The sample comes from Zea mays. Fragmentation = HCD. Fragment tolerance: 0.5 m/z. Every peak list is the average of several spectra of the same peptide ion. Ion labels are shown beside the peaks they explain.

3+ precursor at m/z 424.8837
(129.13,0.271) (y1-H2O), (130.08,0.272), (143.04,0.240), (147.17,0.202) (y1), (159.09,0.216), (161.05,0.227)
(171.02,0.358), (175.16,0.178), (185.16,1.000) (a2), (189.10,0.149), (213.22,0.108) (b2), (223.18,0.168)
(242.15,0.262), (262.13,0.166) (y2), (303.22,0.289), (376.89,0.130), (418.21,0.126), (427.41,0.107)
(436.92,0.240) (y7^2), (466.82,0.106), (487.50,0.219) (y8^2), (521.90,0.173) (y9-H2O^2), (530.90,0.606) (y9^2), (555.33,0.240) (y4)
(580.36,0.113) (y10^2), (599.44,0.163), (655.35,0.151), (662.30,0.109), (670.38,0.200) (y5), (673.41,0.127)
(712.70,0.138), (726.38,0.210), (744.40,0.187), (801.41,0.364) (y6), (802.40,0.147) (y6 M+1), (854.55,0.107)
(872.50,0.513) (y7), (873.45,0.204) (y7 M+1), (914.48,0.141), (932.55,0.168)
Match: LVSTAMDRHDK
Confidence in the match: 99%
Mods: none
Elemental formula: C52H89N17O18S
Theoretical neutral mass: 1271.6292 Da
Intensity explained: 52%
Order not fixed by the main ion series: R8-H9